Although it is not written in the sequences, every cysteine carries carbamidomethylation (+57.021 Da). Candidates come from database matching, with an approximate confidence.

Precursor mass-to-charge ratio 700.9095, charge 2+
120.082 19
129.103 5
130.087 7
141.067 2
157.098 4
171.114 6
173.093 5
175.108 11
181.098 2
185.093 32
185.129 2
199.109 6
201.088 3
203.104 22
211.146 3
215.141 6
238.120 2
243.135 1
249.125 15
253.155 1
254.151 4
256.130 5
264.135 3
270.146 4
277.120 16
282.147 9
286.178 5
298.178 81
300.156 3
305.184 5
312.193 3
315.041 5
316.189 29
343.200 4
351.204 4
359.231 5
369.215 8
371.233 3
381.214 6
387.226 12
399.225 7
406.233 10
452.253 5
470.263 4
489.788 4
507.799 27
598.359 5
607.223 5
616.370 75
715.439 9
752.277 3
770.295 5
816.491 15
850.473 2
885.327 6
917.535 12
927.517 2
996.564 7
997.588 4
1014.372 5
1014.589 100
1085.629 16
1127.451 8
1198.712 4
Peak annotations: y3 at 305.18 | y4 at 406.23 | y6 at 616.37 | y7 at 715.44 | y8 at 816.49 | y9 at 917.54 | y10 at 1014.59 | y10++ at 507.80 | y11 at 1085.63 | y12 at 1198.71 | b2 at 203.10 | b3 at 316.19 | b4 at 387.23 | y1-H2O at 129.10 | y1-NH3 at 130.09 | y6-H2O at 598.36 | b2-H2O at 185.09 | b3-H2O at 298.18 | b4-H2O at 369.22 | a2 at 175.11 | a4 at 359.23 | internal-PT-CO at 171.11 | internal-PT-H2O at 181.10 | internal-LA at 185.13 | internal-PT at 199.11 | internal-PI at 211.15 | internal-TL at 215.14 | internal-APT at 270.15 | internal-PTT-H2O at 282.15 | internal-TLA at 286.18 | internal-PTT at 300.16 | internal-PIT at 312.19 | internal-PTTV at 399.23 | internal-PITSA at 470.26
Peptide call: TTLAPTTVPITSAK
Confidence: very strong
Other contenders: none close
PTMs: none | Elemental formula: C62H109N15O21 | Calculated monoisotopic mass: 1399.7922 Da | Share of listed intensity explained: 78% | From protein: Beta-crystallin B1 (CRYBB1, P53674) | Location: 37-50 | Neutral mass: 1399.804 Da | Order not shown by the fragments: P9-I10, S12-K14

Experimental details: The sample was taken from Homo sapiens. Spectra were acquired by HCD fragmentation.